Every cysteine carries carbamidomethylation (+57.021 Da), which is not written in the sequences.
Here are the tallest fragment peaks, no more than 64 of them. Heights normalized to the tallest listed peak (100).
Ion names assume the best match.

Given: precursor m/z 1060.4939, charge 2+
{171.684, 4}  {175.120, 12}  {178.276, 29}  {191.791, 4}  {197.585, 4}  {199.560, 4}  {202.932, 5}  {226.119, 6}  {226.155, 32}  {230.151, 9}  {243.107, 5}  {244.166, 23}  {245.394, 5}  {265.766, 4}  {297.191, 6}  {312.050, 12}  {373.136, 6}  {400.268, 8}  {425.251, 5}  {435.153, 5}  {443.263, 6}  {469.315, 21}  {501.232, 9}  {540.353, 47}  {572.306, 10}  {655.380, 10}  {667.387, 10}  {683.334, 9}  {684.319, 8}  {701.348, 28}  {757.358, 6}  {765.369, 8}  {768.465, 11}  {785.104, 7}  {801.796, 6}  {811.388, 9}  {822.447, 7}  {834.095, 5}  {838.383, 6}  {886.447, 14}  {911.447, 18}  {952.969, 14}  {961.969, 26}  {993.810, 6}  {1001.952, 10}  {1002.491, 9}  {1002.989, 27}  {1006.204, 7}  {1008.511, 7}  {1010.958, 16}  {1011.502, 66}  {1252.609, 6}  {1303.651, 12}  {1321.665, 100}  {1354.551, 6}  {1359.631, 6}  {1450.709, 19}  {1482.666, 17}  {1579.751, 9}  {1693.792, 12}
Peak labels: 226.155 = y2-H2O | 230.151 = TK internal | 244.166 = y2 | 297.191 = APK internal | 373.136 = NEE internal | 425.251 = b4-H2O | 443.263 = b4 | 469.315 = y4 | 501.232 = KNEE internal | 540.353 = y5 | 572.306 = b5 | 655.380 = y6 | 683.334 = b6-H2O | 684.319 = b6-NH3 | 701.348 = b6 | 768.465 = y7 | 911.447 = y16-H3PO4 2+ | 961.969 = y17-H3PO4 2+ | 1001.952 = y17-H2O 2+ | 1010.958 = y17 2+ | 1011.502 = precursor-H3PO4 2+ | 1321.665 = y12-H3PO4 | 1450.709 = y13-H3PO4 | 1482.666 = b13-H3PO4 | 1579.751 = y14-H3PO4 | 1693.792 = y15-H3PO4
Rank 1: VTKNEEPS[+79.9663]EEEIDAPKPK
How sure: very high, 99%
Chemical formula: C87H143N22O37P; Theoretical neutral mass: 2118.9722 Da; Intensity explained: 65%; Precursor neutral mass: 2118.973 Da; Residues whose order the peaks leave open: T2-N4, P7-E11, P15-K16, P17-K18

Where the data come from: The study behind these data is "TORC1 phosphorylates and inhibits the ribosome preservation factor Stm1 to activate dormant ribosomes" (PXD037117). The study's record names Saccharomyces cerevisiae and Homo sapiens. Instrument for these spectra: Orbitrap Fusion Lumos.